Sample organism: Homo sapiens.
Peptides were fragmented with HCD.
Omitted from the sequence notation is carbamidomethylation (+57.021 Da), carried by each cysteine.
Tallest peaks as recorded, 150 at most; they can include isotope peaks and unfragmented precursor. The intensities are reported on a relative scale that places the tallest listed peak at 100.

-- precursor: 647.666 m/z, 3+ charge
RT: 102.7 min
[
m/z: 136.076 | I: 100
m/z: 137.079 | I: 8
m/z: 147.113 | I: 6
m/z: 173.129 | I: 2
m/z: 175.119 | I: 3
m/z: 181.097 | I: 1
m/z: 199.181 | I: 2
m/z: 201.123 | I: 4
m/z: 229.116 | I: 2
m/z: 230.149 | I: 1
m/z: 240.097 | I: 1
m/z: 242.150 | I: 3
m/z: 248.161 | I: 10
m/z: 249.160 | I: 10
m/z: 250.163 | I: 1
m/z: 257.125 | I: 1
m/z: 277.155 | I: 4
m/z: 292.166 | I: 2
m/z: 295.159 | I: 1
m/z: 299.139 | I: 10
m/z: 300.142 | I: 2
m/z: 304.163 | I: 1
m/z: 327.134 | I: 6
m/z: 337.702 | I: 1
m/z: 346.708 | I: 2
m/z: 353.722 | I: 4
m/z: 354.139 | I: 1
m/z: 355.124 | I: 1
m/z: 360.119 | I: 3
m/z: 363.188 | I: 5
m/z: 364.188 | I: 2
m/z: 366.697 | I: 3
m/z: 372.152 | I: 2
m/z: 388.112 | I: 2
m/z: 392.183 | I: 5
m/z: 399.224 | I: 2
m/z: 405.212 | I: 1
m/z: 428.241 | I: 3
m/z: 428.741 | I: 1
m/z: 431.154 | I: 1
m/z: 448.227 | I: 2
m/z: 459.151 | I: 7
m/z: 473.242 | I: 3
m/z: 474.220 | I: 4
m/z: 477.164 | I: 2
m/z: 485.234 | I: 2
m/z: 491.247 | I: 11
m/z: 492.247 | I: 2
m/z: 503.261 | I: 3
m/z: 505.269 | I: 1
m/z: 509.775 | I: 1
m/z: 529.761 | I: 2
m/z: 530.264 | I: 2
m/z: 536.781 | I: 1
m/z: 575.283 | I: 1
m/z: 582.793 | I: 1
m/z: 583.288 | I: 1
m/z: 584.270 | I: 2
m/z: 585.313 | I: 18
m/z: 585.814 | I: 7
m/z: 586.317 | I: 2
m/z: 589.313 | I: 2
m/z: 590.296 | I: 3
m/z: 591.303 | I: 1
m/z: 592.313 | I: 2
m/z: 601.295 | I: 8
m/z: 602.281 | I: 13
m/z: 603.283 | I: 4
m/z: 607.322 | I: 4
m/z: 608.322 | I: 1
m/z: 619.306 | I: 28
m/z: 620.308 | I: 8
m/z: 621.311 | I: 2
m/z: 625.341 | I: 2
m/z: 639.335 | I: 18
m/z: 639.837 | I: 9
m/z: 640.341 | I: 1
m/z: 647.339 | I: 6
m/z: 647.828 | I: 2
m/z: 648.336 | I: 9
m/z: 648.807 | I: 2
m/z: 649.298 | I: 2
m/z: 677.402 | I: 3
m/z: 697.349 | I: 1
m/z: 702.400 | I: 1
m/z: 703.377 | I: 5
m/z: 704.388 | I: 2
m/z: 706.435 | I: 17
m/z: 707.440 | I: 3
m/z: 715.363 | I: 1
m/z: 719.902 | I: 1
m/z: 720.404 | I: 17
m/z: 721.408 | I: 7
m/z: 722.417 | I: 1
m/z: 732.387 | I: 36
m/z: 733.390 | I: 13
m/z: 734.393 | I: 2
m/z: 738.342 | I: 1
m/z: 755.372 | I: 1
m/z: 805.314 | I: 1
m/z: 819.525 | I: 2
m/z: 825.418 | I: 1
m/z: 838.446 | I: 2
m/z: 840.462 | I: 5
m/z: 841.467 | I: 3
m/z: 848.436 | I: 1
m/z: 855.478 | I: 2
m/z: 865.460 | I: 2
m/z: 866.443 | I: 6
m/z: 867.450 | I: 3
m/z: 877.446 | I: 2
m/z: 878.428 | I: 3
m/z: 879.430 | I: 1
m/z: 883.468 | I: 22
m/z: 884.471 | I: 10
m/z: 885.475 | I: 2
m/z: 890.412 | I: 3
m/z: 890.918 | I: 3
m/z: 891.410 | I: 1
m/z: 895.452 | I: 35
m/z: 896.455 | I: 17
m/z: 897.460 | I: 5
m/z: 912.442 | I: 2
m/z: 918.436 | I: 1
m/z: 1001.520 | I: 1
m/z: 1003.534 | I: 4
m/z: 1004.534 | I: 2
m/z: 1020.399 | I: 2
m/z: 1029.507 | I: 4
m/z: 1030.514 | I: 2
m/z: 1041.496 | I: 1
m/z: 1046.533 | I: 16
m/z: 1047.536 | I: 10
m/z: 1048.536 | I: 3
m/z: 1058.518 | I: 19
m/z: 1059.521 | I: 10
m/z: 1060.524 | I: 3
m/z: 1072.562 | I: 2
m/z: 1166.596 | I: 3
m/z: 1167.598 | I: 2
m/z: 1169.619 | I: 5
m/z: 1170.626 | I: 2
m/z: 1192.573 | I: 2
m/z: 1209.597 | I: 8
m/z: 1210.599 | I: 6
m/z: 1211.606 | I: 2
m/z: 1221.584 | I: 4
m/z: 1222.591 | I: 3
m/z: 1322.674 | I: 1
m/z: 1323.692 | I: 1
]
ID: (carb)-KYGKSLYYYIQQDTK
Confidence: more likely than not, 75%
Alternative assignments: KYGK(carb)SLYYYIQQDTK (less likely, 25%)
The peaks do not settle the modification site.
Precursor neutral mass: 1939.976 Da
Matched peaks, taking the likeliest candidate: {"136.076": "imm Y", "137.079": "imm Y isotope", "147.113": "y1", "173.129": "SL-CO internal", "201.123": "SL internal", "230.149": "y2-H2O", "242.150": "IQ internal", "248.161": "y2", "249.160": "LY-CO internal", "250.163": "LY-CO internal isotope", "257.125": "QQ internal", "277.155": "LY internal", "295.159": "b5-H2O 2+", "299.139": "YY-CO internal", "300.142": "YY-CO internal isotope", "304.163": "b5 2+", "327.134": "YY internal", "363.188": "y3", "364.188": "SLY internal", "366.697": "y6 2+", "372.152": "QQD internal", "405.212": "YIQ internal", "448.227": "y7 2+", "474.220": "y4-NH3", "485.234": "IQQD internal", "491.247": "y4", "492.247": "y4 isotope", "503.261": "b4-NH3", "529.761": "y8 2+", "530.264": "y8 2+ isotope", "589.313": "b5-H2O", "590.296": "b5-NH3", "591.303": "b5-NH3 isotope", "601.295": "y5-H2O", "602.281": "y5-NH3", "603.283": "LYYY internal", "607.322": "b5", "608.322": "b5 isotope", "619.306": "y5", "620.308": "y5 isotope", "621.311": "y5 2nd isotope", "702.400": "b6-H2O", "703.377": "b6-NH3", "715.363": "y6-NH3", "720.404": "b6", "721.408": "b6 isotope", "722.417": "b6 2nd isotope", "732.387": "y6", "733.390": "y6 isotope", "734.393": "y6 2nd isotope", "855.478": "a7", "865.460": "b7-H2O", "866.443": "b7-NH3", "867.450": "b7-NH3 isotope", "877.446": "y7-H2O", "878.428": "y7-NH3", "879.430": "y7-NH3 isotope", "883.468": "b7", "884.471": "b7 isotope", "885.475": "b7 2nd isotope", "895.452": "y7", "896.455": "y7 isotope", "897.460": "y7 2nd isotope", "1029.507": "b8-NH3", "1030.514": "b8-NH3 isotope", "1041.496": "y8-NH3", "1046.533": "b8", "1047.536": "b8 isotope", "1048.536": "b8 2nd isotope", "1058.518": "y8", "1059.521": "y8 isotope", "1060.524": "y8 2nd isotope", "1192.573": "b9-NH3", "1209.597": "b9", "1210.599": "b9 isotope", "1211.606": "b9 2nd isotope", "1221.584": "y9", "1222.591": "y9 isotope", "1322.674": "b10"}